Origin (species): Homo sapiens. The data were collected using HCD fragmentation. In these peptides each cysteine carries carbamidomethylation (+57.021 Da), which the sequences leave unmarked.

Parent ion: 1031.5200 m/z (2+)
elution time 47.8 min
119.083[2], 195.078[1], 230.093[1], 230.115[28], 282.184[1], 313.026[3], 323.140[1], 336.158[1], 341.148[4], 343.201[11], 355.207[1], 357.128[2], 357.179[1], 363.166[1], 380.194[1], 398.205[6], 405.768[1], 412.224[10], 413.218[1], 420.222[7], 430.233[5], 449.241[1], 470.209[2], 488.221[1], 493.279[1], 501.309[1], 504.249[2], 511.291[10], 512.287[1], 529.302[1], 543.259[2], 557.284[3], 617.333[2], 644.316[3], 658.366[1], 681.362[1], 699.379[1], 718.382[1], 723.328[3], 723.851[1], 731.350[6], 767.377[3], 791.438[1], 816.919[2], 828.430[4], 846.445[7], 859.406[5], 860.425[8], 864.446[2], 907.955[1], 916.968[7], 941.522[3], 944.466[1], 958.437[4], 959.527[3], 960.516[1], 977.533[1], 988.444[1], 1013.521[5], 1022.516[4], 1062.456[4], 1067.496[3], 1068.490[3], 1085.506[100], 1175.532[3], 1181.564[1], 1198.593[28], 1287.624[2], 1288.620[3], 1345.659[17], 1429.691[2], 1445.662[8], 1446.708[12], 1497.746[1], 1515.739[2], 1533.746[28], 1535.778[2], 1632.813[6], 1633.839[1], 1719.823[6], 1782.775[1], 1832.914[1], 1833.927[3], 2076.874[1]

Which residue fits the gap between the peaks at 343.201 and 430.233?
The spacing comes out at 87.032. That corresponds to serine (S), residue mass 87.032.

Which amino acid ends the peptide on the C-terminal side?
That is arginine (R).

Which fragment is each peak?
[(230.115, "b(2)"), (336.158, "internal-STF"), (343.201, "b(3)"), (412.224, "b(4)-H2O"), (420.222, "y(4)"), (430.233, "b(4)"), (449.241, "internal-STFL"), (501.309, "a(5)"), (511.291, "b(5)-H2O"), (529.302, "b(5)"), (543.259, "y(10)++"), (557.284, "y(5)"), (644.316, "y(6)"), (699.379, "b(7)-H2O"), (723.851, "y(13)++"), (731.350, "y(7)"), (767.377, "y(14)++"), (846.445, "b(8)-H2O"), (859.406, "y(8)"), (860.425, "y(16)++"), (864.446, "b(8)"), (907.955, "y(17)-H2O++"), (916.968, "y(17)++"), (944.466, "b(18)++"), (959.527, "b(9)-H2O"), (960.516, "b(9)-NH3"), (977.533, "b(9)"), (988.444, "y(9)"), (1022.516, "prec-H2O++"), (1067.496, "y(10)-H2O"), (1068.490, "y(10)-NH3"), (1085.506, "y(10)"), (1181.564, "y(11)-NH3"), (1198.593, "y(11)"), (1345.659, "y(12)"), (1429.691, "y(13)-NH3"), (1446.708, "y(13)"), (1515.739, "y(14)-H2O"), (1533.746, "y(14)"), (1632.813, "y(15)"), (1832.914, "y(17)")]

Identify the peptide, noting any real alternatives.
1. TQLSVSTFLPEQSSHGTSR (prob. 0.99)

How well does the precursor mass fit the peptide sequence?
Expected m/z 1031.5136; deviation +6.2 ppm.

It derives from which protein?
Glutamate receptor ionotropic, delta-1 (GRID1, Q9ULK0), residues 923 to 941.

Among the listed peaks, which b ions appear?
b2, b3, b4, b5, b8, b9 and b18.

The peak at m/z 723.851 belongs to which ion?
Peak at m/z 723.851, assigned y(13)++: the last 13 residues (TFLPEQSSHGTSR), charge 2+.